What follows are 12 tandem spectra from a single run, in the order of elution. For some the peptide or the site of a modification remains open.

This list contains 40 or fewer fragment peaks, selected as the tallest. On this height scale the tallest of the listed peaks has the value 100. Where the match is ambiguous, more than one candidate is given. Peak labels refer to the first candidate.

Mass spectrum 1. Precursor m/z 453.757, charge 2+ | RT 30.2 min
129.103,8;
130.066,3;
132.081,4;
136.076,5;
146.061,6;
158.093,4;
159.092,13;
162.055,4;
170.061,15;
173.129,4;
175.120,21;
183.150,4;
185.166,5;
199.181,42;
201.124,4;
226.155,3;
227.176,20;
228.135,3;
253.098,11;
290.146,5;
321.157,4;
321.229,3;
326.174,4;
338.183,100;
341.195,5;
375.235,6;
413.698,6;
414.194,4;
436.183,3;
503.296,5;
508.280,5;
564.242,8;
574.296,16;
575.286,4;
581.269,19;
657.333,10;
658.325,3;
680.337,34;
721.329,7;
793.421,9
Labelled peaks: 175.120 is y1 +R, 338.183 is y2 +Y, 581.269 is y4 +QN(deam), 680.337 is y5 +V, 793.421 is y6 +L, 227.176 is b2 +LL, 158.093 is y1-NH3, 321.157 is y2-NH3, 436.183 is y3-NH3, 564.242 is y4-NH3, 199.181 is a2, 228.135 is internal VQ, 136.076 is immonium Y
Best match: LLVQN(deam)YR (confidence 99%)
Chemical formula: C41H67N11O12
Theoretical neutral mass: 905.4971 Da
Cleavages seen: 5 of 6
Species: Homo sapiens
Neutral mass: 905.499 Da
Stretches of unproven order: Q4-N5

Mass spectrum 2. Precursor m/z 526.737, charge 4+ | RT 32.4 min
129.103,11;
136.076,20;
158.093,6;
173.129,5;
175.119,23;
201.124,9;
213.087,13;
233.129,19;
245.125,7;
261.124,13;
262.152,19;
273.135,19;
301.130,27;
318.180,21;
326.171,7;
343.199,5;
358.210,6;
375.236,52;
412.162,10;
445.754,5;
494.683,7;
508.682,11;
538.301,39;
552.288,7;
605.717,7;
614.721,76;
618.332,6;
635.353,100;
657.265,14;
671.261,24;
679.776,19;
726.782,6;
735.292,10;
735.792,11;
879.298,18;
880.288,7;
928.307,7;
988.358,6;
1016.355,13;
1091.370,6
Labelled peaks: 175.119 is y1 +R, 262.152 is y2 +S, 375.236 is y3 +L, 538.301 is y4 +Y, 635.353 is y5 +P, 318.180 is y5^2, 301.130 is b2 +HY, 879.298 is b7, 1016.355 is b8 +H, 508.682 is b8^2, 614.721 is b10^2 +PN(deam), 671.261 is b11^2 +L, 735.292 is b12^2 +Q, 158.093 is y1-NH3, 245.125 is y2-NH3, 358.210 is y3-NH3, 618.332 is y5-NH3, 412.162 is b3-H2O, 605.717 is b10-H2O^2, 726.782 is b12-NH3^2, 273.135 is a2, 988.358 is a8, 173.129 is internal LS-CO, 201.124 is internal LS, 213.087 is internal PN(deam), 233.129 is internal PY-CO, 261.124 is internal PY, 326.171 is internal PN(deam)L, 136.076 is immonium Y, 735.792 is b12^2 13C
Best match: HYEC(cam)SSDHPN(deam)LQPYLSR (confidence 95%)
Chemical formula: C90H130N26O31S
Theoretical neutral mass: 2102.9116 Da
Cleavages seen: 10 of 16
Species: Homo sapiens
Neutral mass: 2102.919 Da
Stretches of unproven order: H1-Y2, E3-D7, P9-N10

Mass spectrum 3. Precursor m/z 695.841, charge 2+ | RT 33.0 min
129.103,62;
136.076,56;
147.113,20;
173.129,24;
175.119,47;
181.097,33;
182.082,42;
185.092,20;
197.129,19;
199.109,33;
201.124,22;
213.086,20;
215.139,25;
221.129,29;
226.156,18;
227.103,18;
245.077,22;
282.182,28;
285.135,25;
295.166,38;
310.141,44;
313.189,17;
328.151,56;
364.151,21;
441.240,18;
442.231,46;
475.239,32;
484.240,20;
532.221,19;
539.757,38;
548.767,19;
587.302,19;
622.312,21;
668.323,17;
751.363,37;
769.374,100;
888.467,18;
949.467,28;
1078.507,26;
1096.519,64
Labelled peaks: 182.082 is y1 +Y, 295.166 is y2 +L, 622.312 is y5 +PTE, 949.467 is y8 +PET, 1078.507 is y9 +E, 185.092 is b2 +SP, 313.189 is b3 +K, 442.231 is b4 +E, 668.323 is b6 +PE, 769.374 is b7 +T, 484.240 is b9^2 +PT, 1096.519 is b10 +E, 548.767 is b10^2, 751.363 is b7-H2O, 475.239 is b9-H2O^2, 539.757 is b10-H2O^2, 181.097 is internal TP-H2O, 199.109 is internal TP, 226.156 is internal PK, 227.103 is internal EP, 310.141 is internal PET-H2O, 328.151 is internal PET, 136.076 is immonium Y
Best match: SPKEPETPTELY (confidence 99%)
Chemical formula: C62H95N13O23
Theoretical neutral mass: 1389.6664 Da
Cleavages seen: 8 of 11
Species: Homo sapiens
Neutral mass: 1389.667 Da
Stretches of unproven order: S1-P2, P5-E6, P8-T9

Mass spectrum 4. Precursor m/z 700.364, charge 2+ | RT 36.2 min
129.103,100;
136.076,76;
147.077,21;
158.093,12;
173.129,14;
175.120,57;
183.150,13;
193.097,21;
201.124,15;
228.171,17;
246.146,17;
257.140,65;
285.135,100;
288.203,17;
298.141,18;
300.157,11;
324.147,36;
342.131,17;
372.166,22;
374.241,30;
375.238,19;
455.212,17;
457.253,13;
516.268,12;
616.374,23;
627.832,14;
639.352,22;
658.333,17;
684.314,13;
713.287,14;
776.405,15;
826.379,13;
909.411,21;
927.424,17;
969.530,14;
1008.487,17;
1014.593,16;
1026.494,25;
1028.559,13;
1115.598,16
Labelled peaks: 147.077 is y1 +Q, 246.146 is y2 +V, 374.241 is y3 +K, 1028.559 is y9, 1115.598 is y10 +S, 285.135 is b2 +HF, 372.166 is b3 +S, 713.287 is b6 +PED, 826.379 is b7 +L, 927.424 is b8 +T, 1026.494 is b9 +V, 457.253 is y8-H2O^2, 909.411 is b8-H2O, 455.212 is b8-H2O^2, 1008.487 is b9-H2O, 257.140 is a2, 173.129 is internal TV-CO, 201.124 is internal TV, 228.171 is internal VK, 342.131 is internal PED
Best match: HFSPEDLTVKVQ (confidence 99%)
Chemical formula: C63H98N16O20
Theoretical neutral mass: 1398.7143 Da
Cleavages seen: 8 of 11
Species: Homo sapiens
Neutral mass: 1398.713 Da
Stretches of unproven order: H1-F2, P4-D6

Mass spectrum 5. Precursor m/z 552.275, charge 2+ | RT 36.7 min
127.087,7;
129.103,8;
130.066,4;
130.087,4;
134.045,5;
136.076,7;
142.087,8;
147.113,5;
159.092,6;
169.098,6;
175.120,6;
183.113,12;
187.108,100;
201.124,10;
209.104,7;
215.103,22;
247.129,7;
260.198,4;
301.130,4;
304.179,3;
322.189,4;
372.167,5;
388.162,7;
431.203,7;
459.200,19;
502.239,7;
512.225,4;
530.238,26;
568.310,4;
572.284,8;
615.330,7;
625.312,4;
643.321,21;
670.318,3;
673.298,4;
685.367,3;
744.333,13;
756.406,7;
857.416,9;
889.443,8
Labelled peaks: 134.045 is y1 +D, 247.129 is y2 +L, 568.310 is y5 +HAL, 889.443 is y8 +ASY, 215.103 is b2 +DV, 673.298 is b6, 744.333 is b7 +A, 857.416 is b8 +L, 187.108 is a2, 209.104 is internal HA, 301.130 is internal YH, 322.189 is internal HAL, 372.167 is internal YHA, 388.162 is internal SYH, 459.200 is internal ASYH, 136.076 is immonium Y
Best match: DVASYHALLD (confidence 99%)
Chemical formula: C49H74N12O17
Theoretical neutral mass: 1102.5295 Da
Cleavages seen: 6 of 9
Species: Homo sapiens
Neutral mass: 1102.535 Da
Stretches of unproven order: D1-V2, A3-Y5

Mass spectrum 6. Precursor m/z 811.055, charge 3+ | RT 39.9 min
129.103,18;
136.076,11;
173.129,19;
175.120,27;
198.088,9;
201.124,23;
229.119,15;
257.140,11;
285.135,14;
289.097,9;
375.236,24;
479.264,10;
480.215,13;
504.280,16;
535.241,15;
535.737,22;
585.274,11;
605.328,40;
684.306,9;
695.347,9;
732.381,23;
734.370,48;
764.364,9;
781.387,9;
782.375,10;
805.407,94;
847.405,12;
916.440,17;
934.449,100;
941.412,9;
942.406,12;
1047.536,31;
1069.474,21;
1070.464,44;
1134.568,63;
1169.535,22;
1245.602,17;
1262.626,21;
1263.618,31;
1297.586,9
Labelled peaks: 175.120 is y1 +R, 375.236 is y3 +SL, 504.280 is y4 +E, 605.328 is y5 +T, 734.370 is y6 +E, 805.407 is y7 +A, 934.449 is y8 +Q(deam), 1047.536 is y9 +L, 1134.568 is y10 +S, 1262.626 is y11 +Q, 229.119 is b2 +VE, 479.264 is b4 +LH, 695.347 is b6 +N(deam)T, 782.375 is b7 +S, 942.406 is b8 +C(cam), 1070.464 is b9 +Q, 535.737 is b9^2, 1169.535 is b10 +V, 585.274 is b10^2, 1297.586 is b11 +Q, 916.440 is y8-H2O, 1245.602 is y11-NH3, 764.364 is b7-H2O, 684.306 is b12-NH3^2, 201.124 is a2, 289.097 is internal C(cam)Q
Best match: VELHN(deam)TSC(cam)QVQSLQ(deam)AETESLR (confidence 90%); or VELHNTSC(cam)Q(deam)VQSLQ(deam)AETESLR (confidence 5%)
Chemical formula: C99H163N29O40S
Theoretical neutral mass: 2430.1333 Da
Cleavages seen: 16 of 20
Species: Homo sapiens
Neutral mass: 2430.143 Da
Stretches of unproven order: V1-E2, L3-H4, N5-T6, S19-L20

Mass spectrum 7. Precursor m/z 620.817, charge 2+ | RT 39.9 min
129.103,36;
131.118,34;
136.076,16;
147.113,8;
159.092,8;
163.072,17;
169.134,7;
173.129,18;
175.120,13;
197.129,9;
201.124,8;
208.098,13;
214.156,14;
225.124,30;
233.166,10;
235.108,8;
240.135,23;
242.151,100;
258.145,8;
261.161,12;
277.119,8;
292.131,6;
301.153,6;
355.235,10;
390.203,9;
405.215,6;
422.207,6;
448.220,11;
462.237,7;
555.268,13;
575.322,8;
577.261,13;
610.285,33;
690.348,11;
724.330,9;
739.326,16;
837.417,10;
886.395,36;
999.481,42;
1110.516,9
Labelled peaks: 163.072 is y2 +SG, 610.285 is y6, 739.326 is y7 +E, 886.395 is y8 +F, 999.481 is y9 +I, 242.151 is b2 +IQ, 355.235 is b3 +I, 292.131 is y3-H2O, 1110.516 is y10-NH3, 555.268 is y10-H2O^2, 225.124 is b2-NH3, 214.156 is a2, 233.166 is internal IF-CO, 235.108 is internal FS, 240.135 is internal EK-H2O, 258.145 is internal EK, 261.161 is internal IF, 277.119 is internal FE, 301.153 is internal KGD, 390.203 is internal IFE, 405.215 is internal FEK, 448.220 is internal KGDF, 462.237 is internal FEKG
Best match: IQIFEKGDFSG (confidence 99%)
Chemical formula: C57H85N13O18
Theoretical neutral mass: 1239.6136 Da
Cleavages seen: 5 of 10
Species: Homo sapiens
Neutral mass: 1239.619 Da
Stretches of unproven order: I1-Q2, K6-F9, S10-G11

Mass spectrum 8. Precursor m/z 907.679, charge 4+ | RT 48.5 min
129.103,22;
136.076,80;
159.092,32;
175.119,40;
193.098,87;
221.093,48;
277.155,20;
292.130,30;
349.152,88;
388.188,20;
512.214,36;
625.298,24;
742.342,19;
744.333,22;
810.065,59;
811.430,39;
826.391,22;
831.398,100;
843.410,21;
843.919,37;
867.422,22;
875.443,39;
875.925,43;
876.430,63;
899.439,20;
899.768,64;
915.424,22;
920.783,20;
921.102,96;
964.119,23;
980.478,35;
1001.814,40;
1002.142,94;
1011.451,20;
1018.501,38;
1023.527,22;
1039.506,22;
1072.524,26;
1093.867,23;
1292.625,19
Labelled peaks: 175.119 is y1 +R, 875.925 is y14^2, 831.398 is y19^3, 921.102 is y22^3 +PGD, 964.119 is y23^3 +E, 1001.814 is y24^3 +L, 1039.506 is y25^3 +L, 1093.867 is y26^3 +Y, 221.093 is b2 +GY, 349.152 is b3 +Q, 512.214 is b4 +Y, 625.298 is b5 +L, 867.422 is b7 +LE, 193.098 is a2, 277.155 is internal YL, 292.130 is internal YQ, 136.076 is immonium Y, 159.092 is immonium W, 876.430 is y14^2 13C, 1002.142 is y24^3 13C
Best match: GYQYLLEPGDFRHWN(deam)EWGAFQPQ(deam)M(ox)QSLRR (confidence 30%); or GYQYLLEPGDFRHWN(deam)EWGAFQPQM(ox)Q(deam)SLRR (confidence 25%); or GYQYLLEPGDFRHWN(deam)EWGAFQ(deam)PQM(ox)QSLRR (confidence 20%)
Neutral mass: 3626.687 Da

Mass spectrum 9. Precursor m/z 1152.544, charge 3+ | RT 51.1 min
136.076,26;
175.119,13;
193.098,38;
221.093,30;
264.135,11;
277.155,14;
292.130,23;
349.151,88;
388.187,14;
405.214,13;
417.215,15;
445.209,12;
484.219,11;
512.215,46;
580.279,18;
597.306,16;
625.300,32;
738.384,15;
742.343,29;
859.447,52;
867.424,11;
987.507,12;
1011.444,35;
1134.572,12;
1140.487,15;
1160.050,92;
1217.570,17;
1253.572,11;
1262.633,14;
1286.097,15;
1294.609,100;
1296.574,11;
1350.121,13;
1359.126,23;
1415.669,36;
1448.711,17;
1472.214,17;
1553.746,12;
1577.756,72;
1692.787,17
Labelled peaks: 175.119 is y1 +R, 859.447 is y7, 987.507 is y8 +Q, 1134.572 is y9 +F, 1262.633 is y11 +GA, 1448.711 is y12 +W, 1577.756 is y13 +E, 1692.787 is y14 +N(deam), 1160.050 is y18^2, 1217.570 is y19^2 +D, 1294.609 is y21^2 +PG, 1359.126 is y22^2 +E, 1415.669 is y23^2 +L, 1472.214 is y24^2 +L, 1553.746 is y25^2 +Y, 221.093 is b2 +GY, 349.151 is b3 +Q, 512.215 is b4 +Y, 625.300 is b5 +L, 738.384 is b6 +L, 867.424 is b7 +E, 1286.097 is y21-NH3^2, 1350.121 is y22-H2O^2, 193.098 is a2, 484.219 is a4, 597.306 is a5, 264.135 is internal YQ-CO, 277.155 is internal YL, 292.130 is internal YQ, 405.214 is internal QYL, 136.076 is immonium Y
Best match: GYQYLLEPGDFRHWN(deam)EWGAFQPQMQSLR selected as M+1 (confidence 90%)
Chemical formula: C159H220N42O44S
Theoretical neutral mass: 3453.5989 Da
Cleavages seen: 16 of 27
Species: Homo sapiens
Neutral mass: 3454.610 Da (M+1 peak)
Stretches of unproven order: G1-Y2, P8-G9, F11-W14, G18-A19, P22-L27

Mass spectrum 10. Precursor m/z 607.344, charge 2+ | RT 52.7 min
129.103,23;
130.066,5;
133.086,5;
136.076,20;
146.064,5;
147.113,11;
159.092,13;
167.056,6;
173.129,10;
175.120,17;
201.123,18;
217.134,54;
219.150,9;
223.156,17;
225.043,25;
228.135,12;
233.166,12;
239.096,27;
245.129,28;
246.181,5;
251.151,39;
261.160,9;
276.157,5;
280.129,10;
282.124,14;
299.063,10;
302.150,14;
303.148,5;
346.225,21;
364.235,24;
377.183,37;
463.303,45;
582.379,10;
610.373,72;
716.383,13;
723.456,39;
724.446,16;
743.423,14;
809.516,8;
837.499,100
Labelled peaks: 280.129 is y3 +FGG, 377.183 is y4 +P, 251.151 is b2 +HL, 364.235 is b3 +L, 463.303 is b4 +V, 610.373 is b5 +F, 723.456 is b6 +I, 837.499 is b7 +N, 346.225 is b3-H2O, 223.156 is a2, 582.379 is a5, 217.134 is internal PF-CO, 228.135 is internal IN, 233.166 is internal FI-CO, 245.129 is internal PF, 261.160 is internal FI, 302.150 is internal PFG
Best match: HLLVFINPFGG (confidence 99%)
Chemical formula: C60H88N14O13
Theoretical neutral mass: 1212.6655 Da
Cleavages seen: 7 of 10
Species: Homo sapiens
Neutral mass: 1212.673 Da
Stretches of unproven order: H1-L2, F9-G11

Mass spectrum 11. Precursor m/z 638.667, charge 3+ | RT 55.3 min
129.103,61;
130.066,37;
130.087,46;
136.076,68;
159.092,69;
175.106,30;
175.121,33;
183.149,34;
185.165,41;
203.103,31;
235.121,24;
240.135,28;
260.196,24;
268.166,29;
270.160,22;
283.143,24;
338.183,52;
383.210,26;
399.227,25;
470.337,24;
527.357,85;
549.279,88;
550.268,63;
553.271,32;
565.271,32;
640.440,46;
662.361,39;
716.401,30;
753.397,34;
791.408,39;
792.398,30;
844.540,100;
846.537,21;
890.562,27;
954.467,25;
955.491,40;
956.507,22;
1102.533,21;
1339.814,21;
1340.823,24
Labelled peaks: no assignments
Best match: no peptide assigned
Neutral mass: 1912.979 Da

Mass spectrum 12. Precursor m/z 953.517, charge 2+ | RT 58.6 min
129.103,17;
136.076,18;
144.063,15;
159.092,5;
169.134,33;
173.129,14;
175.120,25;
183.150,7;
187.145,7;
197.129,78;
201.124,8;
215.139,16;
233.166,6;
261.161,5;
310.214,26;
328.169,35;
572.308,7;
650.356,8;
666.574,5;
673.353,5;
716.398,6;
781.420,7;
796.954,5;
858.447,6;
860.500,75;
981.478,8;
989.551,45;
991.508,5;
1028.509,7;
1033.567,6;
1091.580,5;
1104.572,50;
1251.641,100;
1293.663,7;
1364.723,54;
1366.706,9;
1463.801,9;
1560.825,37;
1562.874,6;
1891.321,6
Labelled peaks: 175.120 is y1 +R, 860.500 is y7, 989.551 is y8 +E, 1104.572 is y9 +N(deam), 1251.641 is y10 +F, 1364.723 is y11 +I, 1463.801 is y12 +V, 215.139 is b2 +IT, 197.129 is b2-H2O, 328.169 is b3-H2O, 1028.509 is b9-H2O, 187.145 is a2, 173.129 is internal LS-CO, 201.124 is internal LS, 233.166 is internal IF-CO, 261.161 is internal IF, 310.214 is internal PVI, 572.308 is internal PVIFN(deam)
Best match: ITMPVIFN(deam)EPLSFLQR (confidence 99%)
Chemical formula: C89H140N20O24S
Theoretical neutral mass: 1905.0070 Da
Cleavages seen: 8 of 15
Species: Homo sapiens
Neutral mass: 1905.019 Da
Stretches of unproven order: I1-T2, M3-P4, P10-Q15

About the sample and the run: The origin of the sample is Homo sapiens. Lens regions homogenized and split into water-soluble, urea-soluble and urea-insoluble fractions; reduced, alkylated, trypsin-digested, STAGE-tip cleaned; nanoLC C18 90-min gradient, Q Exactive Plus, data-dependent HCD MS/MS. Conditions of this sample: material: lens fiber cells; extract: urea-insoluble fraction; lens region: outer nucleus. Digest: trypsin. Peptides were fragmented with HCD.